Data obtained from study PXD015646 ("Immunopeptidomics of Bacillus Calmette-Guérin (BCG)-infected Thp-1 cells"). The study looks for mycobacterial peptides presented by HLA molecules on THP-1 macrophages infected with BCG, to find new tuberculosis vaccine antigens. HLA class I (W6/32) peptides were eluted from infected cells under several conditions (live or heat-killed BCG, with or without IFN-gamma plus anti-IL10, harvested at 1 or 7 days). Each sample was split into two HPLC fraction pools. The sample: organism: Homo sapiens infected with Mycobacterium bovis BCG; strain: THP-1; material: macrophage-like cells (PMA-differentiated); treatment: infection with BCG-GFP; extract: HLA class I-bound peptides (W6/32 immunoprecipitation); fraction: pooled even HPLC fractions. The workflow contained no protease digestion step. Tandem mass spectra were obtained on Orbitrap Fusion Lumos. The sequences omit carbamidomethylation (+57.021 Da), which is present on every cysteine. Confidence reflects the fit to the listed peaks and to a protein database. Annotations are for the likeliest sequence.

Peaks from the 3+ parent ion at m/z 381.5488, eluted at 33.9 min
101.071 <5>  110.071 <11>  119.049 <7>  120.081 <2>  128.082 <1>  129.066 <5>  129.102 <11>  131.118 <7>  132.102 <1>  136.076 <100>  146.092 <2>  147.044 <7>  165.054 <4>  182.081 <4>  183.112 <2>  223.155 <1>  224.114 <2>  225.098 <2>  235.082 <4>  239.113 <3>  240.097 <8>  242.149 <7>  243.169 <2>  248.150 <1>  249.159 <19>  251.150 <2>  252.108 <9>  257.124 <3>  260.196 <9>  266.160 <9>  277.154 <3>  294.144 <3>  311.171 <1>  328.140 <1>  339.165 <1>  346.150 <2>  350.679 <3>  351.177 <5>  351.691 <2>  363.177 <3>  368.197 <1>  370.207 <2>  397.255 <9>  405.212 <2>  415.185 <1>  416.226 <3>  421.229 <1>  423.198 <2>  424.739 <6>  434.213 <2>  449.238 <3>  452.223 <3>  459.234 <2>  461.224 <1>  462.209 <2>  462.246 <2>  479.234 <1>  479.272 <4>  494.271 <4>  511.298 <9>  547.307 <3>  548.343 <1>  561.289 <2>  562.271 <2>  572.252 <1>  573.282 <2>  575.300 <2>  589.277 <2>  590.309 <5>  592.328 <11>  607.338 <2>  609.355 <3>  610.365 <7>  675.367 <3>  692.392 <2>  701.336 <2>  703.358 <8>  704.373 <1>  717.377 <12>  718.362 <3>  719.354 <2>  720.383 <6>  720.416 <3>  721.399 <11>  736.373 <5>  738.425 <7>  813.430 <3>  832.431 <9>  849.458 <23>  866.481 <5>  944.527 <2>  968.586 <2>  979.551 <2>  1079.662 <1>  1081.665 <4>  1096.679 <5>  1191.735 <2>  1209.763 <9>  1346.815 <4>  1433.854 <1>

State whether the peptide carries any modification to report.
Negative.

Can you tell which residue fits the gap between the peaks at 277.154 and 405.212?
A gap of 128.058 fits glutamine (Q), residue mass 128.059.

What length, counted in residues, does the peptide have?
The peptide is 9 residues long.

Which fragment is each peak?
immonium Q 101.071
immonium H 110.071
y1+ 132.102
immonium Y 136.076
internal NH-CO 224.114
internal LQ 242.149
y2-NH3+ 243.169
a2+ 249.159
internal NH 252.108
internal QQ 257.124
y2+ 260.196
internal HK 266.160
b2+ 277.154
internal VNH 351.177
internal LQQ 370.207
y3+ 397.255
b3+ 405.212
internal QVNH 479.234
internal VNHK 479.272
y4-NH3+ 494.271
y4+ 511.298
y5+ 610.365
y6-NH3+ 721.399
y6+ 738.425
y7-NH3+ 849.458
y7+ 866.481

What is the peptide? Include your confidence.
1) YLQQVNHKL (99%)

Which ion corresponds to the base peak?
Ion immonium Y is the peak at m/z 136.076: the immonium ion of tyrosine.

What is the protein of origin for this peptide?
Sterol regulatory element-binding protein 2 (SREBF2, Q12772, Homo sapiens), residues 379 to 387.